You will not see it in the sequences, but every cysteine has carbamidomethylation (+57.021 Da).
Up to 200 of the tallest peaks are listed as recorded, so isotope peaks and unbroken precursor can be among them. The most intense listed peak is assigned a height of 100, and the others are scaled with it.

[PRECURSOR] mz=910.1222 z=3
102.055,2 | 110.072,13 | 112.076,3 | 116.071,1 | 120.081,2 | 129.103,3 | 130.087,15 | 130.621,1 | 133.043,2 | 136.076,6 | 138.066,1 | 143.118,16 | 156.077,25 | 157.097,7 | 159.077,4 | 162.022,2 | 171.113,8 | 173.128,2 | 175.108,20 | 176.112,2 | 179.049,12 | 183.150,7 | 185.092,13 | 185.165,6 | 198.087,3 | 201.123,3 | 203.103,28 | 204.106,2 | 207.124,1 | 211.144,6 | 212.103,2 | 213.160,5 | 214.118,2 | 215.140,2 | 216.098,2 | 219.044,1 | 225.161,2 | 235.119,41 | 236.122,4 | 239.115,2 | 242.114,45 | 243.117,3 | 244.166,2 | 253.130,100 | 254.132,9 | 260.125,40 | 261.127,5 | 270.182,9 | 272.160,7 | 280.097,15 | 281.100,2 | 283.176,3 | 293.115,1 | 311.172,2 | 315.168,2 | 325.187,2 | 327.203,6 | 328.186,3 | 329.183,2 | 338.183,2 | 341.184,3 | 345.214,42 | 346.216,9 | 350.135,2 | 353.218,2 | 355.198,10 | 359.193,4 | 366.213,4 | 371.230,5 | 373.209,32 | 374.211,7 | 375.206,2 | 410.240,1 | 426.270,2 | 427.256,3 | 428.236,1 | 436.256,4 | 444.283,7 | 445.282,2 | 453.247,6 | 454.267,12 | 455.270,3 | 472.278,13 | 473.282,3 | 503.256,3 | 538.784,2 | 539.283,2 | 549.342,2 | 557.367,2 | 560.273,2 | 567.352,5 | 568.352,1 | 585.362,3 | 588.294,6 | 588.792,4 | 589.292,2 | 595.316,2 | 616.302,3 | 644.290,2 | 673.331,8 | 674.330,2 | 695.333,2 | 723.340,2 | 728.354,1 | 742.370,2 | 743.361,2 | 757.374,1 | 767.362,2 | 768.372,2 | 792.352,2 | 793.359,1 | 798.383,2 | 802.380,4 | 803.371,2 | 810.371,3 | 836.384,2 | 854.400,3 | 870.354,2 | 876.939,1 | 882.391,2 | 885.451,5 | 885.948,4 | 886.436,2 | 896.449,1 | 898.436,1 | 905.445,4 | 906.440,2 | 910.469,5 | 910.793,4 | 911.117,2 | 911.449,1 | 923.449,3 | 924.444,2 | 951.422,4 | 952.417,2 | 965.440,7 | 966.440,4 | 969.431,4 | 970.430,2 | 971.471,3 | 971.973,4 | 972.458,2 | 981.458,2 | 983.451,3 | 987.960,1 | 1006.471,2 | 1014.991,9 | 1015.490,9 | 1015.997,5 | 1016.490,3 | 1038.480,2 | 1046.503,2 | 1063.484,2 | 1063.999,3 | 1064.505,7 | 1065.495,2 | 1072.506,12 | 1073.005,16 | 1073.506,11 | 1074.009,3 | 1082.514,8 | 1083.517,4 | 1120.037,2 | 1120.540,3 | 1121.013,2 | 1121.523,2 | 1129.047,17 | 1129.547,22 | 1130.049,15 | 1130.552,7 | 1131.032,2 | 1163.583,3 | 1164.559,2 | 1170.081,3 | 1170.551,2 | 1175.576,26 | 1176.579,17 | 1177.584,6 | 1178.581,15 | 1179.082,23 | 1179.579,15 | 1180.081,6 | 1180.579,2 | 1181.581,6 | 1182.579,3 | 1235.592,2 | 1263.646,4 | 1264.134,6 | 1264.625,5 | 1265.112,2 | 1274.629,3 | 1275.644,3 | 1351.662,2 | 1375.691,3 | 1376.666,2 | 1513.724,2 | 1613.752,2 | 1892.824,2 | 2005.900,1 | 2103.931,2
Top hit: TTGIVLDSGDGVTHTVPIYEGYSLPH - firm
Chemical formula: C122H186N30O41; Precursor error: +2.0 ppm; Intensity explained: 75%; Neutral mass: 2727.345 Da; Stretches of unproven order: G9-D10, G11-H14, T15-V16, P17-I18, G21-Y22
Annotated peaks: {"253.130": "y2", "242.114": "b3-H2O", "345.214": "a4", "235.119": "y2-H2O", "260.125": "b3", "373.209": "b4", "203.103": "b2", "1175.576": "y10", "156.077": "y1", "1179.082": "y22++ M+1", "1129.547": "y21++ M+1", "175.108": "a2", "1176.579": "y10 M+1", "1129.047": "y21++", "1073.005": "y20++ M+1", "143.118": "int(GI-CO)", "1178.581": "y22++", "1130.049": "y21++ M+2", "1179.579": "y22++ M+2", "110.072": "H immonium", "472.278": "b5", "185.092": "b2-H2O", "454.267": "b5-H2O", "1072.506": "y20++", "1073.506": "y20++ M+2", "355.198": "b4-H2O", "1015.490": "y19++ M+1", "254.132": "y2 M+1", "1014.991": "y19++", "270.182": "int(GIV)", "346.216": "a4 M+1", "673.331": "y6", "171.113": "int(GI)", "272.160": "int(TGI)", "444.283": "a5", "965.440": "y8", "374.211": "int(PIY)", "157.097": "int(GV)", "1130.552": "y21++ M+3", "183.150": "int(PI-CO)", "588.294": "y10++", "1177.584": "y10 M+2", "1180.081": "y22++ M+3", "136.076": "Y immonium", "211.144": "int(PI)", "453.247": "y4", "185.165": "int(IV-CO)", "567.352": "b6-H2O", "885.451": "y16++", "261.127": "b3 M+1", "371.230": "int(TGIV)", "1015.997": "y19++ M+2", "213.160": "int(IV)", "159.077": "int(TG)", "236.122": "y2-H2O M+1", "366.213": "y3", "588.792": "y10++ M+1", "966.440": "y8 M+1", "802.380": "y7", "885.948": "y16++ M+1", "971.973": "y18++ M+1", "243.117": "b3-H2O M+1", "971.471": "y18++", "1120.540": "y21-H2O++ M+1", "455.270": "b5-H2O M+1", "1375.691": "y12", "201.123": "int(VT)", "1074.009": "y20++ M+3", "328.186": "int(VLD)", "473.282": "b5 M+1", "129.103": "int(GV-CO)", "585.362": "b6", "1120.037": "y21-H2O++", "723.340": "int(PIYEGY)", "557.367": "a6", "589.292": "y10++ M+2", "674.330": "y6 M+1", "560.273": "int(PIYEG)", "204.106": "b2 M+1", "350.135": "int(YEG)", "102.055": "E immonium", "239.115": "int(TH)", "445.282": "a5 M+1", "173.128": "int(VT-CO)", "338.183": "int(VTH)", "176.112": "a2 M+1", "293.115": "int(YE)", "138.066": "y1-H2O", "568.352": "b6-H2O M+1"}

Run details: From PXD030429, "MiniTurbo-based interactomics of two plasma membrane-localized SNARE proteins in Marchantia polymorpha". The specimen is from Marchantia polymorpha. Digestion protease: trypsin. The fragmentation method was HCD, and the measurements were made on Q Exactive.